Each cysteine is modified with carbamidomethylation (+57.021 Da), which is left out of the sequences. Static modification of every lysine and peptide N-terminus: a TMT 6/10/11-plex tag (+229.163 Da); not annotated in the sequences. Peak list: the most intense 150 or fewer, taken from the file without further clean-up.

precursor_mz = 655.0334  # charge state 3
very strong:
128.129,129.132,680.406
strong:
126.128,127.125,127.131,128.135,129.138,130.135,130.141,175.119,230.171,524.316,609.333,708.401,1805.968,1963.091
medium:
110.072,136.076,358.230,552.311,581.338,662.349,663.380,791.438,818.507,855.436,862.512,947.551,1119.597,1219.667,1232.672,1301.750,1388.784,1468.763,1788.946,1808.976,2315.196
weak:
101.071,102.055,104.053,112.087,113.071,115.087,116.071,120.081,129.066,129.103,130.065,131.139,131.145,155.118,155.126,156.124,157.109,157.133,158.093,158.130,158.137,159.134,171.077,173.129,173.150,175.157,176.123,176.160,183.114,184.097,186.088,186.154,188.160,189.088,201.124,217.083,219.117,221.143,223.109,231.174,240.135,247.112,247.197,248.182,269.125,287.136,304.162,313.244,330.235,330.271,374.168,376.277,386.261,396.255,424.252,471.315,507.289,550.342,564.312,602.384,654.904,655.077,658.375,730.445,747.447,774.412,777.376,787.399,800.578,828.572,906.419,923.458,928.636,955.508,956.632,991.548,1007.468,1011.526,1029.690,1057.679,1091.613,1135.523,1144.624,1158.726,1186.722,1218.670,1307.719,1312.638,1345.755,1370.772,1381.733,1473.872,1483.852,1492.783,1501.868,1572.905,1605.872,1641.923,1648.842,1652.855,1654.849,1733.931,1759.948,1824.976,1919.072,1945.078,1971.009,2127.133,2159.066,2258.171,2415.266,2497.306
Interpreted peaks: 175.119 (y1+ +R); 304.162 (y2+ +E); 662.349 (y6+); 777.376 (y7+ +D); 906.419 (y8+ +E); 1007.468 (y9+ +T); 1135.523 (y10+ +Q); 1492.783 (y11+ +K); 1605.872 (y12+ +I); 358.230 (b1+ +Q); 471.315 (b2+ +I); 828.572 (b3+ +K); 956.632 (b4+ +Q); 1057.679 (b5+ +T); 1186.722 (b6+ +E); 1301.750 (b7+ +D); 1388.784 (b8+ +S); 1501.868 (b9+ +L); 1572.905 (b10+ +A); 157.109 (y1-H2O+); 158.093 (y1-NH3+); 287.136 (y2-NH3+); 374.168 (y3-NH3+); 223.109 (y4-NH3++); 1370.772 (b8-H2O+); 1483.852 (b9-H2O+); 1641.923 (b11-H2O+); 330.235 (a1+); 800.578 (a3+); 928.636 (a4+); 1029.690 (a5+); 1158.726 (a6+); 1473.872 (a9+); 1963.091 (precursor+); 101.071 (Imm-Q); 102.055 (Imm-E); 112.087 (Imm-R-NH3); 230.171 (intact tag); 126.128 (reporter); 127.125 (reporter); 127.131 (reporter); 128.129 (reporter); 128.135 (reporter); 129.132 (reporter); 129.138 (reporter); 130.135 (reporter); 130.141 (reporter); 131.139 (reporter); 131.145 (reporter); 176.123 (y1+ 13C); 231.174 (intact tag 13C)
Suggested sequence: QIKQTEDSLASER 0.99
Share of listed intensity explained: 58%
Backbone bonds with an ion: 12 of 12
Species: Homo sapiens
Measured neutral mass: 1962.078 Da

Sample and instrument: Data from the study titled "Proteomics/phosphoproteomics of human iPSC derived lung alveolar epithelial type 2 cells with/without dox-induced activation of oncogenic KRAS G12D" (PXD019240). organism=Homo sapiens. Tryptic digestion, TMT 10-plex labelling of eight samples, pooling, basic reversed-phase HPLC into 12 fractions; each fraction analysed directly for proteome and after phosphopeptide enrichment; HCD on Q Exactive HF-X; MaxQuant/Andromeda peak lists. Conditions of this sample: strain: iPSC line with NKX2-1 GFP and SFTPC tdTomato reporters; material: iPSC-derived alveolar epithelial type 2 cells; genotype: doxycycline-inducible KRAS G12D in AAVS1; extract: whole proteome; tmt mix: doxycycline vs vehicle. Enzyme used for proteolysis: trypsin. Instrument for these spectra: Q Exactive HF-X. Fragments with a clear isotope pattern were recalculated as singly charged ions.